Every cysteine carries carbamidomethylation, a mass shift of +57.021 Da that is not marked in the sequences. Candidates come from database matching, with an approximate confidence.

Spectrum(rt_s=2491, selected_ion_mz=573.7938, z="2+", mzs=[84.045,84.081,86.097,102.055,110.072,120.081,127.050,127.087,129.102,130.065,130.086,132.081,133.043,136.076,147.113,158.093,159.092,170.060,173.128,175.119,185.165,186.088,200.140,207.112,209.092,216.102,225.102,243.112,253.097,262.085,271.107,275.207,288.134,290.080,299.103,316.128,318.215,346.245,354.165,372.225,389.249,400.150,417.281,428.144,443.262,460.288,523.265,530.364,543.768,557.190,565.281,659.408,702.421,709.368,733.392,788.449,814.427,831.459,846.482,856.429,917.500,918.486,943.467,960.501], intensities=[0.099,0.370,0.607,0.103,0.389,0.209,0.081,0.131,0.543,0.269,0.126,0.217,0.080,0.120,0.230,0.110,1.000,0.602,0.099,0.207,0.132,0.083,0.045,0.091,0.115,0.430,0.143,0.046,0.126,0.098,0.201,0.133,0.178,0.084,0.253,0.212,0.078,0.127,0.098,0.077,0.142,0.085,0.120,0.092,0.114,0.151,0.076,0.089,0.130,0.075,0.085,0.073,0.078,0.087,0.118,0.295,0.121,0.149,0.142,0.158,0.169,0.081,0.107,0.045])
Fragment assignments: 84.045 is imm. E-H2O, 84.081 is imm. K-NH3, 86.097 is imm. L/I, 102.055 is imm. E, 129.102 is y1-H2O, 130.086 is y1-NH3, 147.113 is y1, 159.092 is imm. W, 288.134 is a2, 316.128 is b2, 318.215 is y2, 372.225 is y3-NH3, 389.249 is y3, 443.262 is y4-NH3, 460.288 is y4, 565.281 is p-NH3++, 702.421 is y6, 814.427 is y7-NH3, 831.459 is y7, 943.467 is y8-NH3, 960.501 is y8
Leading candidate: WEEELAAK(+43.01)K
Reliability: probable
Also possible: n/a
Formula: C51H79N13O17
Explained intensity: 41%
Backbone bonds with an ion: 7 of 8
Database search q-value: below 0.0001
Source protein: Arginine kinase (DPMN_045310, A0A9D4I1A3)
Position in protein: 757-765
Neutral mass: 1145.573 Da
Order not shown by the fragments: E4-L5

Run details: Taxon: Dreissena polymorpha. Proteolysis: trypsin. Source instrument: Q Exactive HF.